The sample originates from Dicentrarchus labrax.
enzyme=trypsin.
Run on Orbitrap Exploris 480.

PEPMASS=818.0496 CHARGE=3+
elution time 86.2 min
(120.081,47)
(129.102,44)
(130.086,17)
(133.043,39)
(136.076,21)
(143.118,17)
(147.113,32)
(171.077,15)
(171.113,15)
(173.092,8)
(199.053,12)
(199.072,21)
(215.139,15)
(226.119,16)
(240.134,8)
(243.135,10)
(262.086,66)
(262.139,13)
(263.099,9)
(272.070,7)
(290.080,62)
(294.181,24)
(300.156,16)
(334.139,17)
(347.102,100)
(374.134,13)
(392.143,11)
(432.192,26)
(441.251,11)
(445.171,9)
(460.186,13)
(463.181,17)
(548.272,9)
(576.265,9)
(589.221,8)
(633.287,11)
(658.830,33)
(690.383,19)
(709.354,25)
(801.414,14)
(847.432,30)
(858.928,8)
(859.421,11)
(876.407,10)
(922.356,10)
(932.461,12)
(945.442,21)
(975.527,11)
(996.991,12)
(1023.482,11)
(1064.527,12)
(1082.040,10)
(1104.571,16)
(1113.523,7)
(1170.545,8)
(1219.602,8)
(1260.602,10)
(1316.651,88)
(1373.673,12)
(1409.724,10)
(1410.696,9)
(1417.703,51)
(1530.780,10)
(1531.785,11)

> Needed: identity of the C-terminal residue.
Lysine, i.e. K.

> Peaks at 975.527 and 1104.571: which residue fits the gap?
The peaks are 129.044 apart, matching glutamate (E) with residue mass 129.043.

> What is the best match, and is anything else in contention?
C(cam)EGIEFDAITPDEKGTTFFFK
Confidence in the match: 99%

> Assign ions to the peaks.
120.081 immonium F; 129.102 y1-H2O; 130.086 y1-NH3; 133.043 a1; 143.118 internal-GI-CO; 147.113 y1; 171.113 internal-GI; 215.139 internal-IT; 243.135 internal-IE; 262.086 a2; 272.070 b2-H2O; 290.080 b2; 294.181 y2; 300.156 internal-EGI; 334.139 internal-FDA; 347.102 b3; 374.134 internal-EFD-H2O; 392.143 internal-EFD; 432.192 a4; 441.251 y3; 460.186 b4; 463.181 internal-EFDA; 658.830 y11 2+; 709.354 y12 2+; 801.414 y14 2+; 847.432 y7; 858.928 y15 2+; 922.356 b8; 932.461 y16 2+; 975.527 y8; 996.991 y17 2+; 1082.040 y19 2+; 1104.571 y9; 1219.602 y10; 1316.651 y11; 1417.703 y12; 1530.780 y13; 1531.785 y13 isotope